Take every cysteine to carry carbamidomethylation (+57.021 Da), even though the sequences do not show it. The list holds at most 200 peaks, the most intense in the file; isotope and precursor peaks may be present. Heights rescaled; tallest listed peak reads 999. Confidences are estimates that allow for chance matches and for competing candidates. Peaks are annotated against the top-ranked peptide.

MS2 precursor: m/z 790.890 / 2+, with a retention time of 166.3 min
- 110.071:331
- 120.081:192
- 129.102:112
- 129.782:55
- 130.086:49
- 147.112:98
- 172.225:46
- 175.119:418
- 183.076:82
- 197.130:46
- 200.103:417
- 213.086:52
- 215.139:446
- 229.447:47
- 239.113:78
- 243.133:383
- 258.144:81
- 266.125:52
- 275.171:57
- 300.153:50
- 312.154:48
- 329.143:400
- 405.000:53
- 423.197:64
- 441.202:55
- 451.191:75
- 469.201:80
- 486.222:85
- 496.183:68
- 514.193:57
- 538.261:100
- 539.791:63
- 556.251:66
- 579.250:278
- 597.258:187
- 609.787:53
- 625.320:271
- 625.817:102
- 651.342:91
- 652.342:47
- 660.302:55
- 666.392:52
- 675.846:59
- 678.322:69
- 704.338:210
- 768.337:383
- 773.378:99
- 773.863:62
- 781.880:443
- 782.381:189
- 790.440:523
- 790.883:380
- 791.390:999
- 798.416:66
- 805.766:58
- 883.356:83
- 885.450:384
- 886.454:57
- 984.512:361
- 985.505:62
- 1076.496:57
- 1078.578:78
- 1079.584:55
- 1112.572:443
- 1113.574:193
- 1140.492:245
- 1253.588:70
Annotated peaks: 781.880 -> parent-H2O++ | 1112.572 -> y_9 | 175.119 -> y_1 | 885.450 -> y_7 | 790.883 -> parent++ | 984.512 -> y_8 | 110.071 -> Imm-H | 579.250 -> b_5-H2O | 625.320 -> y_10++ | 1113.574 -> y_9 13C | 120.081 -> Imm-F | 782.381 -> parent-H2O++ 13C | 597.258 -> b_5 | 625.817 -> y_10++ 13C | 538.261 -> y_4 | 651.342 -> y_5 | 469.201 -> b_4 | 239.113 -> internal-TH | 451.191 -> b_4-H2O | 678.322 -> b_6-H2O | 798.416 -> y_6 | 675.846 -> y_11++ | 886.454 -> y_7 13C | 266.125 -> internal-HQ | 213.086 -> b_2-H2O | 652.342 -> y_5 13C
Interpretation: ETTHQVSFLFTDR
Match probability: 0.99
Not ruled out: n/a
Calculated mass: 1579.7631 Da; Bond coverage: 9 of 12; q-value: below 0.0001; From protein: Catalase (TRIADDRAFT_63434, B3SC13); Location: 189-201; Precursor neutral mass: 1579.765 Da

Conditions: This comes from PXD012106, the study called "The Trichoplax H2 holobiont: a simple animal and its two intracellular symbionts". The sample material stems from Trichoplax sp. H2. Experimental condition: material: whole animals. The protease here was trypsin. Measured on Q Exactive (HCD).